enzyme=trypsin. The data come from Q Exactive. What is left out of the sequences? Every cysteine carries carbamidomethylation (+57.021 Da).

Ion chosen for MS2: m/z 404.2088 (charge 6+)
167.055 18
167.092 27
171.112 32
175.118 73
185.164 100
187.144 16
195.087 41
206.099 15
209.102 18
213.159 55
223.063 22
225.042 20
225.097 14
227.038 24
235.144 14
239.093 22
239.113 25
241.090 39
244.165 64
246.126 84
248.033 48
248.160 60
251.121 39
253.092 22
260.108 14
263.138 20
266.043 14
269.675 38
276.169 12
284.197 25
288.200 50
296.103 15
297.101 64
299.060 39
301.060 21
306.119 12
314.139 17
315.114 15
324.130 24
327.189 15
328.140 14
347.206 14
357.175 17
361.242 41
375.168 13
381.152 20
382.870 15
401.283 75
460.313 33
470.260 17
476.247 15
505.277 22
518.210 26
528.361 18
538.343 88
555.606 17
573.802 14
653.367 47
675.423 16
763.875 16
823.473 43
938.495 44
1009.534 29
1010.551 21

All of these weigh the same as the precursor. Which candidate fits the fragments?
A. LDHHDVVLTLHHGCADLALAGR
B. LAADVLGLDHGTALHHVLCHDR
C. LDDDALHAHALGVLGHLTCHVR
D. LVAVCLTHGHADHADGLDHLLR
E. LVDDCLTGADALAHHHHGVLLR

Answer: D

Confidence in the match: 0.99
Peak annotations: 175.12 [y1] | 185.16 [a2] | 213.16 [b2] | 269.68 [y4++] | 284.20 [b3] | 288.20 [y2] | 324.13 [internal-HAD] | 327.19 [y5++] | 357.18 [internal-ADGL] | 375.17 [internal-CLT] | 381.15 [internal-GHAD] | 382.87 [y10+++] | 401.28 [y3] | 476.25 [b9++] | 505.28 [y9++] | 538.34 [y4] | 573.80 [y10++] | 653.37 [y5] | 763.88 [y14++] | 823.47 [y7] | 938.50 [y8] | 1009.53 [y9]